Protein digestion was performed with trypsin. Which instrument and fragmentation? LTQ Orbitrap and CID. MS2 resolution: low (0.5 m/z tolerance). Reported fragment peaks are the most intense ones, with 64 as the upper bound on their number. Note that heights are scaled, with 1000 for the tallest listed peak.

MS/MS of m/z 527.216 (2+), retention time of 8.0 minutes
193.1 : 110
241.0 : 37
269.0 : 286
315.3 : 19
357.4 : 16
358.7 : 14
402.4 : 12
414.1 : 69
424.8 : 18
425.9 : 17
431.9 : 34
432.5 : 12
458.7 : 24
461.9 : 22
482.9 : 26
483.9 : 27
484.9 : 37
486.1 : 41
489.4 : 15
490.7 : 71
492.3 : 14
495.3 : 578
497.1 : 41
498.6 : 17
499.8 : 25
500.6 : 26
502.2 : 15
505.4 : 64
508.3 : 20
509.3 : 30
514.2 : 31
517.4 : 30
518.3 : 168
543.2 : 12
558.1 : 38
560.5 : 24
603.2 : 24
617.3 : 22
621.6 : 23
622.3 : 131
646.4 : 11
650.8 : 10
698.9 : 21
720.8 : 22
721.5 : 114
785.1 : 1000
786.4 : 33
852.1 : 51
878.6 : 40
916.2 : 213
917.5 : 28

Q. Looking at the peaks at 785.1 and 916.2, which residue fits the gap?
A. The interval measures 131.1 and matches methionine (M), residue mass 131.0.

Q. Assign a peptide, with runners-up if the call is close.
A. HMYGM[Oxidation]NER
ID confidence: 95%
Lower-ranked matches: none

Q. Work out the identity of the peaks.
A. 241.0 a2, 269.0 b2, 414.1 b3-18, 458.7 y7^2, 518.3 precursor-18^2, 622.3 y5, 785.1 y6, 916.2 y7

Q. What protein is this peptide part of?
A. Small ribosomal subunit protein uS4 (rpsD, A0A2T5IR70), residues 59 to 66.